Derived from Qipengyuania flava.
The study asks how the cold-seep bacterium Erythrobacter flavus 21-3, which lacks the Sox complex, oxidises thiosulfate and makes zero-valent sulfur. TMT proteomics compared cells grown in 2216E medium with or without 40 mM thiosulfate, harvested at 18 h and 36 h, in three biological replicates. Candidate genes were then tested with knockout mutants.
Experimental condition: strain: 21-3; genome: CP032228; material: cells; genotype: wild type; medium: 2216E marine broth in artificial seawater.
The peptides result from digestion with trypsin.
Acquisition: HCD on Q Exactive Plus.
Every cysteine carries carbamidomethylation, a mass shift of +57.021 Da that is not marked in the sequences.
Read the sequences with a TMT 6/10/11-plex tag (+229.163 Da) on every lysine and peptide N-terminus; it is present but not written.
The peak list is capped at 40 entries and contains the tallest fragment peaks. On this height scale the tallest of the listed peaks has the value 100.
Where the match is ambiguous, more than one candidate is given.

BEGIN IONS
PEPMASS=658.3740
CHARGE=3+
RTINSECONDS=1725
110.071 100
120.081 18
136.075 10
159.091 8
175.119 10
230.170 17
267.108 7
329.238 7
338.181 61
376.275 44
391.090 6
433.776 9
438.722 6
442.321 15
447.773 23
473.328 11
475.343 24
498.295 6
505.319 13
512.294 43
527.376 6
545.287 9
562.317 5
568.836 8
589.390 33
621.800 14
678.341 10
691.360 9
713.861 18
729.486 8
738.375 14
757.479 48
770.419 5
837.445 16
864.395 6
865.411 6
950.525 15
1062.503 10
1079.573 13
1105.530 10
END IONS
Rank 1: VLFPAHEIVTLADYR (99%)
Mods: only the fixed ones | Calculated monoisotopic mass: 1972.0985 Da | Precursor error: +0.9 ppm | Share of listed intensity explained: 66% | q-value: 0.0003 | Protein: Alkaline phosphatase (D0Y83_03880, A0A5P6N8Z2) | Residues: 198-212 | Residues the ladder does not order: P4-A5, T10-D13
Peaks accounted for:
y1+	175.119
y2+	338.181
y6+	738.375
y7+	837.445
y8+	950.525
y9+	1079.573
b1+	329.238
b2+	442.321
b3+	589.390
b5+	757.479
b6++	447.773
b7++	512.294
b8++	568.836
a5+	729.486
HE internal	267.108
imm. H	110.071
imm. F	120.081
imm. Y	136.075
intact tag	230.170